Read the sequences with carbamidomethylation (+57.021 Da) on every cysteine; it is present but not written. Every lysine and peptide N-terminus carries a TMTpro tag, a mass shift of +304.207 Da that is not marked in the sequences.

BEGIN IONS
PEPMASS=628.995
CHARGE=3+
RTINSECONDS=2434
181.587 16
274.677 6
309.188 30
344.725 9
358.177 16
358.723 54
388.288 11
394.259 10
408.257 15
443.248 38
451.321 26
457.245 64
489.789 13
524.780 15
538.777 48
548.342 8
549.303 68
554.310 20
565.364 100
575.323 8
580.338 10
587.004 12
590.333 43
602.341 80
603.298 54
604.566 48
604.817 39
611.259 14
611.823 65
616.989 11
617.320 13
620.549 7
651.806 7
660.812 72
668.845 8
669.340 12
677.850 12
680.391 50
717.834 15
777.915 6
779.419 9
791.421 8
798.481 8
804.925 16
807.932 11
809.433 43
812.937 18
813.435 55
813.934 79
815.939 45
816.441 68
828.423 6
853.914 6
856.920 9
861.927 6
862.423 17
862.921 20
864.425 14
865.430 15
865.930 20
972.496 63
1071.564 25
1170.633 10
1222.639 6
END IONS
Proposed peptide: SRS(+79.97)VVYEDNK
Estimated confidence: 0.70
Competing matches: S(+79.97)RSVVYEDNK 0.30
Protein: Kinase (PF3D7_1316100, Q8IEF3) | Protein positions: 512-521 | Precursor neutral mass: 1883.963 Da
Fragment matches (best match):
mz,ion
451.321,y1
565.364,y2
680.391,y3
809.433,y4
972.496,y5
1071.564,y6
1170.633,y7
548.342,b2
274.677,b2++
358.177,b3++
457.245,b5++
538.777,b6++
603.298,b7++
660.812,b8++
717.834,b9++
791.421,y4-H2O
309.188,b3-H3PO4++
358.723,b4-H3PO4++
408.257,b5-H3PO4++
489.789,b6-H3PO4++
554.310,b7-H3PO4++
1222.639,b8-H3PO4
611.823,b8-H3PO4++
651.806,b8-H2O++
668.845,b9-H3PO4++

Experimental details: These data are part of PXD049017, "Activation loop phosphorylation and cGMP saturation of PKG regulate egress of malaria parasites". Sample origin: Plasmodium falciparum 3D7. Sample details: strain: 3D7; material: schizonts; treatment: compound 2 for 2 h then washout for 15 min; extract: phosphopeptides (SMOAC TiO2 and Fe-NTA), high pH reversed-phase fraction; tmt mix: PKG-GFP control, pkg T695A and pkg T695E lines (rapamycin treated), 3 biological x 2 technical replicates; fraction: 4. Enzyme: trypsin. The spectra come from Orbitrap Eclipse, and fragmentation was by CID.